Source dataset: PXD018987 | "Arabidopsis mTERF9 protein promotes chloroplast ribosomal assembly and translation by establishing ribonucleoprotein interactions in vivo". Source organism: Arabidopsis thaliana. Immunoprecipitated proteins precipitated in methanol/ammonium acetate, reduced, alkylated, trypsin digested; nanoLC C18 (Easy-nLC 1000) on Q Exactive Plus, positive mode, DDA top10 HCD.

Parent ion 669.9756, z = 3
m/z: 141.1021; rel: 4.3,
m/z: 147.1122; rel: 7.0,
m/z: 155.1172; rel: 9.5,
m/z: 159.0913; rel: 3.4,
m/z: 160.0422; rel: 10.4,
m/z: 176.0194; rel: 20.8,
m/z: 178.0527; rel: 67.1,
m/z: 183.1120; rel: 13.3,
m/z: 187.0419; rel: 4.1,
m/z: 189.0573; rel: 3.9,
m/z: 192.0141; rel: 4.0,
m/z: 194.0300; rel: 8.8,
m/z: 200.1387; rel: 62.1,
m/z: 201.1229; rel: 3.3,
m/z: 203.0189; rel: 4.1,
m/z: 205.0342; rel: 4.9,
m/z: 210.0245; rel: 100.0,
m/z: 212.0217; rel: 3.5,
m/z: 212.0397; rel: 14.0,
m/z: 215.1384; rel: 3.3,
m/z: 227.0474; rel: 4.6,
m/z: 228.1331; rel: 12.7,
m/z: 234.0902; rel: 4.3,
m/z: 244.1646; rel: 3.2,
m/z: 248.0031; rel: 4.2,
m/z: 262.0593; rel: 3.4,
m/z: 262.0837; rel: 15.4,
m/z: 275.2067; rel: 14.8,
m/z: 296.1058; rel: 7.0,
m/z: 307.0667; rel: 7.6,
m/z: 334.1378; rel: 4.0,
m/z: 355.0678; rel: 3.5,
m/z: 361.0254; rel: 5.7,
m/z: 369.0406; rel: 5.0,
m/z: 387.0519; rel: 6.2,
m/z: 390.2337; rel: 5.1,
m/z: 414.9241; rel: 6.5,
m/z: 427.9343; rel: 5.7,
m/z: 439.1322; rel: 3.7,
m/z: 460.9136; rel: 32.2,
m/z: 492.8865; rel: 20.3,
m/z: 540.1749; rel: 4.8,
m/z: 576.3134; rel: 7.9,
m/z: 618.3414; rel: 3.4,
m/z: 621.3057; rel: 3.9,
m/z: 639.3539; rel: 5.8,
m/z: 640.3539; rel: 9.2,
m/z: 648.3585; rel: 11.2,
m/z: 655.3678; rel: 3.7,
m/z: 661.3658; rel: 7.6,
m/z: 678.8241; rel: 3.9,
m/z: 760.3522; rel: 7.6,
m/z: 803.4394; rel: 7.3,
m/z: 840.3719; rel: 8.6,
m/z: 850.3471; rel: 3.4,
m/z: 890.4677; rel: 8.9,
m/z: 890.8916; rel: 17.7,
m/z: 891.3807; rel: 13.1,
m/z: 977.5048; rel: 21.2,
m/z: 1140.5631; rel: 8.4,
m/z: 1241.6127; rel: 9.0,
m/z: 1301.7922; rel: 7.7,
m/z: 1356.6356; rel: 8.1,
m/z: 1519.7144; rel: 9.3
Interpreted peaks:
200.1387 → a2
977.5048 → y9
890.8916 → y15 2+
275.2067 → y2
891.3807 → y15 2+ 13C
228.1331 → b2
1519.7144 → y13
1241.6127 → y11
890.4677 → y8
840.3719 → y14 2+
1140.5631 → y10
1356.6356 → y12
576.3134 → y4
760.3522 → y13 2+
803.4394 → y7
147.1122 → y1
390.2337 → y3
540.1749 → internal TC[+57.0215]YD
678.8241 → y12 2+
621.3057 → y11 2+
439.1322 → internal C[+57.0215]YD
850.3471 → b7-H2O
159.0913 → Imm-W
Match: NLTC[+57.0215]YDTYSSGGLWDKK
Reliability: 0.99
Other candidates: none found
Mods: carbamidomethylation on C4
Formula: C88H130N22O30S
Monoisotopic mass: 2006.9044 Da
Share of listed intensity explained: 35%
Bond coverage: 13 of 16
From protein: Large ribosomal subunit protein uL22c (rpl22, P56795)
Residues: 144-160
Precursor neutral mass: 2006.905 Da